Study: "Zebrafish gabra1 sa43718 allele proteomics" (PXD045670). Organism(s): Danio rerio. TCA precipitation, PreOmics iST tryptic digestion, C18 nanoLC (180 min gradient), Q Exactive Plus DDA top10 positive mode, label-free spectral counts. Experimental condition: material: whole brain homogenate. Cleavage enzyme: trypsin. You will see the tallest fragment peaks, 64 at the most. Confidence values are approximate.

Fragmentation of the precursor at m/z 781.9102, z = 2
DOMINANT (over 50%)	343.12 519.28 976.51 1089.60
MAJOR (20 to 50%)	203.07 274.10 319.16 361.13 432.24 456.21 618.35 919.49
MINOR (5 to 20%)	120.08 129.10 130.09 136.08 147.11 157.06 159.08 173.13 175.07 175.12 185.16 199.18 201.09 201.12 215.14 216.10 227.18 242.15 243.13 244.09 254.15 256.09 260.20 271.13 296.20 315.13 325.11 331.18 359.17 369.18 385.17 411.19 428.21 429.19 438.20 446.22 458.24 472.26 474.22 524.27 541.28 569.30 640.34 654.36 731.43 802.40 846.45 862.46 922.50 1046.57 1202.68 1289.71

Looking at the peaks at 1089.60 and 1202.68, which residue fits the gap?
The step is 113.08; leucine or isoleucine (L/I) has residue mass 113.08 and matches it.

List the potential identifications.
#1 SDASILGGMIVSIGDK, probability 99%

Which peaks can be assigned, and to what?
y1 at 147.11 | y3 at 319.16 | y4 at 432.24 | y5 at 519.28 | y6 at 618.35 | y7 at 731.43 | y8 at 862.46 | y9 at 919.49 | y10 at 976.51 | y11 at 1089.60 | y12 at 1202.68 | y13 at 1289.71 | b2 at 203.07 | b3 at 274.10 | b4 at 361.13 | b5 at 474.22 | y1-H2O at 129.10 | y1-NH3 at 130.09 | b3-H2O at 256.09 | b4-H2O at 343.12 | b5-H2O at 456.21 | b6-H2O at 569.30 | a2 at 175.07 | internal-AS at 159.08 | internal-SI-CO at 173.13 | internal-IL-CO at 199.18 | internal-SI at 201.12 | internal-IL at 227.18 | internal-LGGM at 359.17

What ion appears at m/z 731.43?
At m/z 731.43 the ion is y7, which denotes the last 7 residues (IVSIGDK), charge 1+.

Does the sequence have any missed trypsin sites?
None.